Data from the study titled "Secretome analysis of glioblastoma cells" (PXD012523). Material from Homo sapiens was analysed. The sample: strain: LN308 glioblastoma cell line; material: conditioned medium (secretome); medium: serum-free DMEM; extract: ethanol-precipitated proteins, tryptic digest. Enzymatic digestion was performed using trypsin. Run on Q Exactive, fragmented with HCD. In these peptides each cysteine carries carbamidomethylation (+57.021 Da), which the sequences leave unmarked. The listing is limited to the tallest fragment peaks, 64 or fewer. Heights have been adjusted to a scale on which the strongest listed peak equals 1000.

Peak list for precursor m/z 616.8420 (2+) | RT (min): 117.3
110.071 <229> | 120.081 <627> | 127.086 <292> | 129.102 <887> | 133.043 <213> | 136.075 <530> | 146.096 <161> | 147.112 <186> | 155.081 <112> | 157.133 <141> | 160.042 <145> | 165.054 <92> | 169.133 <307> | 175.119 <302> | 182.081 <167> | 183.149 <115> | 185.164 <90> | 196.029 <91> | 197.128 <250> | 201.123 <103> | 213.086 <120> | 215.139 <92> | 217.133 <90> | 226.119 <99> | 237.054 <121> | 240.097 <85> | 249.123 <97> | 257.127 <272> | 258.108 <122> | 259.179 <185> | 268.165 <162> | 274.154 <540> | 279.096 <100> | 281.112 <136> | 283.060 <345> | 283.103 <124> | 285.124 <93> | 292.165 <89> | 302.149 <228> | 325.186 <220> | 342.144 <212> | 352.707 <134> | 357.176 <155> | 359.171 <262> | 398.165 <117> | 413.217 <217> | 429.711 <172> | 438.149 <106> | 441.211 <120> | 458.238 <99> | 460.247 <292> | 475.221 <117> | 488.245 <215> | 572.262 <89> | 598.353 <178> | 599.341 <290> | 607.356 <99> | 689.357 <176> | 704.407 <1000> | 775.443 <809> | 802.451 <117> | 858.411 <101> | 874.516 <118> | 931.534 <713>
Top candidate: (+26)-QFGVAPFTIAR (prob. 80%)
Measured neutral mass: 1231.669 Da
Ion assignments:
110.071 <229> (?) | 120.081 <627> (F immonium) | 127.086 <292> (a1) | 129.102 <887> (?) | 133.043 <213> (?) | 136.075 <530> (?) | 146.096 <161> (?) | 147.112 <186> (?) | 155.081 <112> (b1) | 157.133 <141> (?) | 160.042 <145> (?) | 165.054 <92> (?) | 169.133 <307> (?) | 175.119 <302> (y1) | 182.081 <167> (?) | 183.149 <115> (?) | 185.164 <90> (?) | 196.029 <91> (?) | 197.128 <250> (int(TI-H2O)) | 201.123 <103> (?) | 213.086 <120> (?) | 215.139 <92> (int(TI)) | 217.133 <90> (?) | 226.119 <99> (?) | 237.054 <121> (?) | 240.097 <85> (?) | 249.123 <97> (int(FT)) | 257.127 <272> (?) | 258.108 <122> (?) | 259.179 <185> (?) | 268.165 <162> (int(VAP)) | 274.154 <540> (a2) | 279.096 <100> (?) | 281.112 <136> (?) | 283.060 <345> (?) | 283.103 <124> (?) | 285.124 <93> (b2-NH3) | 292.165 <89> (?) | 302.149 <228> (b2) | 325.186 <220> (int(GVAP)) | 342.144 <212> (b3-NH3) | 352.707 <134> (y6 2+) | 357.176 <155> (?) | 359.171 <262> (b3) | 398.165 <117> (?) | 413.217 <217> (?) | 429.711 <172> (?) | 438.149 <106> (?) | 441.211 <120> (b4-NH3) | 458.238 <99> (b4) | 460.247 <292> (?) | 475.221 <117> (?) | 488.245 <215> (?) | 572.262 <89> (?) | 598.353 <178> (?) | 599.341 <290> (?) | 607.356 <99> (y5) | 689.357 <176> (?) | 704.407 <1000> (y6) | 775.443 <809> (y7) | 802.451 <117> (?) | 858.411 <101> (?) | 874.516 <118> (y8) | 931.534 <713> (y9)